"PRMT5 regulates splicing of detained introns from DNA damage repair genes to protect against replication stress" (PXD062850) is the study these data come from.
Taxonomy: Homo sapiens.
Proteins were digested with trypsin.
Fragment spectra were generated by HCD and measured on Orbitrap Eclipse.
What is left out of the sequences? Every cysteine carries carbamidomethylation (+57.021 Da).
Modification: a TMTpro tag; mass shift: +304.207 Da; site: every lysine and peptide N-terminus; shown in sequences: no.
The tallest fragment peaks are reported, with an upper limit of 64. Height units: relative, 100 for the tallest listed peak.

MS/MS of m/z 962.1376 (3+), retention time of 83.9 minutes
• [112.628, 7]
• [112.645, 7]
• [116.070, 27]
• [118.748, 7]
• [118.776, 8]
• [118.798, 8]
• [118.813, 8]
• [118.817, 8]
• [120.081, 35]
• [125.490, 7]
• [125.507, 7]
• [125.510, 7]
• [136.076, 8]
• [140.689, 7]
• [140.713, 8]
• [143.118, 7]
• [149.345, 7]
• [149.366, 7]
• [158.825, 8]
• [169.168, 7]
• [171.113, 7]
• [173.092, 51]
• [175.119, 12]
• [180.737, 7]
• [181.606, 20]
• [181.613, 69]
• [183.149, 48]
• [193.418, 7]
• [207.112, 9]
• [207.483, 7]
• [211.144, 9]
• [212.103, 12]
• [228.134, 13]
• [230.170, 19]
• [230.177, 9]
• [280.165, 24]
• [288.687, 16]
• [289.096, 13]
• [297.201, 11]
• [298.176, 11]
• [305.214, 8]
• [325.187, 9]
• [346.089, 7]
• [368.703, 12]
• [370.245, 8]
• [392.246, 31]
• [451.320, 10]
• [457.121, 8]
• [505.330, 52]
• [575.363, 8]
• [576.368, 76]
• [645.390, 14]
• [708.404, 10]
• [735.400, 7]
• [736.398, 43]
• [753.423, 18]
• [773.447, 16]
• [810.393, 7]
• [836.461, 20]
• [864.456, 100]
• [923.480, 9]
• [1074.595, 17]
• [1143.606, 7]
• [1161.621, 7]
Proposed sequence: SLACQPISFSGFGAEDDDLGGLGLGP (0.90)
Modifications: only the fixed ones | Monoisotopic mass: 2883.3921 Da | Error: -0.4 ppm | Share of listed intensity explained: 59% | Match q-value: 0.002 | Precursor neutral mass: 2883.391 Da | Residues whose order the peaks leave open: P6-I7, F9-L24
Identified fragments: 116.070 y1, 120.081 immonium F, 143.118 internal LG-28, 171.113 internal LG, 173.092 y2, 183.149 internal PI-28, 211.144 internal PI, 228.134 internal LGG, 280.165 internal PIS-18, 289.096 internal CQ, 298.176 internal PIS, 305.214 cleaved tag, 325.187 y4-18, 346.089 internal DDD, 392.246 b1, 505.330 b2, 576.368 b3, 708.404 a4, 736.398 b4, 836.461 a5, 864.456 b5, 1074.595 b7, 1143.606 b8-18, 1161.621 b8